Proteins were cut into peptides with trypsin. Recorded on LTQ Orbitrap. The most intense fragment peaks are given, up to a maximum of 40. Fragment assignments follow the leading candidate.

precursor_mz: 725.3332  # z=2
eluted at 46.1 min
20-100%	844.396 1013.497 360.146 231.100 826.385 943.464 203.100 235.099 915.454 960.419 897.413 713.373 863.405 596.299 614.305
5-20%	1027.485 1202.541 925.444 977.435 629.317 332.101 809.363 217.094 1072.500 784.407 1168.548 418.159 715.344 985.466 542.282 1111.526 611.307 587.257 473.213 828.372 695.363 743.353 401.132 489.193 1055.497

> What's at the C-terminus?
Glutamate, E.

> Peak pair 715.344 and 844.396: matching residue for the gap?
A residue mass of 129.043, that of glutamate (E), matches the observed gap of 129.052.

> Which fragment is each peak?
844.396 b7+, 360.146 b3+, 231.100 b2+, 826.385 b7-H2O+, 943.464 b8+, 203.100 a2+, 960.419 y9-NH3+, 863.405 y8+, 1202.541 y11-NH3+, 925.444 b8-H2O+, 977.435 y9+, 332.101 y3-NH3+, 1072.500 y10-H2O+, 418.159 y4-H2O+, 715.344 b6+, 587.257 b5+, 473.213 b4+, 489.193 y5-H2O+

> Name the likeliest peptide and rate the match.
TEELNKEVASNSE (prob. 99%)

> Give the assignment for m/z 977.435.
The peak at m/z 977.435 is y9+: the last 9 residues (NKEVASNSE), charge 1+.

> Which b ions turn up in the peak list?
b2, b3, b4, b5, b6, b7 and b8.

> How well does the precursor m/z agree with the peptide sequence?
With a calculated m/z of 725.3388, the error comes to -7.7 ppm.